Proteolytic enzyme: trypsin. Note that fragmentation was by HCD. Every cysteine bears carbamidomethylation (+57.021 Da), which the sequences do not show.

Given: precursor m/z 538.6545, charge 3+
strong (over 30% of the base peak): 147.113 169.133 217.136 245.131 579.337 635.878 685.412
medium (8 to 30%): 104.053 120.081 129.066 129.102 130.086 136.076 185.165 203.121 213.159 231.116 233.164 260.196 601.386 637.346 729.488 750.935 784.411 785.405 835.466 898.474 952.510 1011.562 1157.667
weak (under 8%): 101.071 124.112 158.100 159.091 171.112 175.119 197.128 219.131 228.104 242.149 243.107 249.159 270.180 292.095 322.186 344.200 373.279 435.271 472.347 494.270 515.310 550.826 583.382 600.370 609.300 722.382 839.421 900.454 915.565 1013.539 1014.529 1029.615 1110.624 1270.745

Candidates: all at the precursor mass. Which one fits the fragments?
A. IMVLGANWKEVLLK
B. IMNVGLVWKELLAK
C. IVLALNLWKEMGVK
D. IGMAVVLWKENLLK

Option A. Count the b and y ions that match: 18 for A, 4 for B, 3 for C and 5 for D.

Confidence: 99%
Assignments: 101.07: GA-CO internal | 104.05: Imm-M | 129.07: GA internal | 129.10: y1-H2O | 130.09: y1-NH3 | 147.11: y1 | 159.09: Imm-W | 171.11: LG internal | 185.17: VL-CO internal | 203.12: MV-CO internal | 213.16: VL internal | 217.14: a2 | 231.12: MV internal | 242.15: LGA internal | 243.11: GAN internal | 245.13: b2 | 260.20: y2 | 270.18: VLG internal | 344.20: b3 | 373.28: y3 | 472.35: y4 | 515.31: y8 2+ | 550.83: y9 2+ | 579.34: y10 2+ | 583.38: y5-H2O | 601.39: y5 | 635.88: y11 2+ | 685.41: y12 2+ | 729.49: y6 | 750.94: y13 2+ | 915.57: y7 | 1029.62: y8 | 1157.67: y10 | 1270.75: y11